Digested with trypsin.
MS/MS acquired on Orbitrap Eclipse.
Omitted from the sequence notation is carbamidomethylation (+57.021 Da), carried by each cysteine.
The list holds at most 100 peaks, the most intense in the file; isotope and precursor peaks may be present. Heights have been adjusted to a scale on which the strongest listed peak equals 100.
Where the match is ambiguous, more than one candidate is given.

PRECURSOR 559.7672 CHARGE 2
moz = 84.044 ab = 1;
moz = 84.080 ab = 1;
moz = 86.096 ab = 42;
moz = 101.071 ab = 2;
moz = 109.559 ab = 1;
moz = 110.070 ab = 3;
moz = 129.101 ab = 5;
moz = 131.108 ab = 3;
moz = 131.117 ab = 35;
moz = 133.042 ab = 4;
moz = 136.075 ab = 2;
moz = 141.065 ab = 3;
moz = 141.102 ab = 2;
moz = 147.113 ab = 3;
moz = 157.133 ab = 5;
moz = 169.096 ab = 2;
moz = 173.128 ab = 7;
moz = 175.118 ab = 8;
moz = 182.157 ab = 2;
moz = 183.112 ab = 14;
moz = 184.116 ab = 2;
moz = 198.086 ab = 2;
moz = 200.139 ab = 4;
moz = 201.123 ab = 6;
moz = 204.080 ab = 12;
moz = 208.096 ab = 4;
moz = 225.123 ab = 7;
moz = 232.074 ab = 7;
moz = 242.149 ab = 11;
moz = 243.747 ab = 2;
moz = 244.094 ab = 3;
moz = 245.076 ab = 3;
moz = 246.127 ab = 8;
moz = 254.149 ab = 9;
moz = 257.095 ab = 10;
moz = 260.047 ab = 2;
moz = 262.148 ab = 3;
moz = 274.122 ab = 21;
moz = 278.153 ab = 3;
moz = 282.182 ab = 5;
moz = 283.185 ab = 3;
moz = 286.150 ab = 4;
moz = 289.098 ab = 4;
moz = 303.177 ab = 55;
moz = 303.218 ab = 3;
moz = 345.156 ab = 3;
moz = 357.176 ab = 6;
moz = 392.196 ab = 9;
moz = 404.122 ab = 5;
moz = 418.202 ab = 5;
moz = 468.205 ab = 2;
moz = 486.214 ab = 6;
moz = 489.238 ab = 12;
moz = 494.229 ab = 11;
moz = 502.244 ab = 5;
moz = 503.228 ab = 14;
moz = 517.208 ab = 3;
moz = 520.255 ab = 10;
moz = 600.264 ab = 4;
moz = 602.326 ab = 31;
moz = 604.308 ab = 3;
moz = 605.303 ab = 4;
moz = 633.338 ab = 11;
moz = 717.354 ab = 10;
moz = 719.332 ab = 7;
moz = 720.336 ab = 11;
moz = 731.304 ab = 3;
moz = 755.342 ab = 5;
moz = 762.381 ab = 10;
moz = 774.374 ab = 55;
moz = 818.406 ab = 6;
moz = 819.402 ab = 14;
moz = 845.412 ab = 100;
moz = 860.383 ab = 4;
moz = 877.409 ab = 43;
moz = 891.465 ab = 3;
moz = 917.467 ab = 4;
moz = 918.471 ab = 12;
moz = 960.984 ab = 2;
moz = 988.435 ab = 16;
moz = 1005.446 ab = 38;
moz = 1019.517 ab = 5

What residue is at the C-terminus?
That is arginine (R).

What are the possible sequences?
ICAGDLADQR
Probability correct: 0.99

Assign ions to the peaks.
m/z 84.044: Q-NH3 immonium
m/z 86.096: L/I immonium
m/z 101.071: Q immonium
m/z 133.042: C(cam) immonium
m/z 175.118: y1
m/z 204.080: int(CA-CO)
m/z 232.074: int(CA)
m/z 244.094: int(DQ)
m/z 246.127: a2
m/z 274.122: b2
m/z 286.150: y2-NH3
m/z 289.098: int(CAG)
m/z 303.177: y2
m/z 345.156: b3
m/z 357.176: int(AGDL)
m/z 404.122: int(CAGD)
m/z 418.202: y3
m/z 489.238: y4
m/z 503.228: y9++
m/z 517.208: b5
m/z 602.326: y5
m/z 717.354: y6
m/z 774.374: y7
m/z 845.412: y8
m/z 1005.446: y9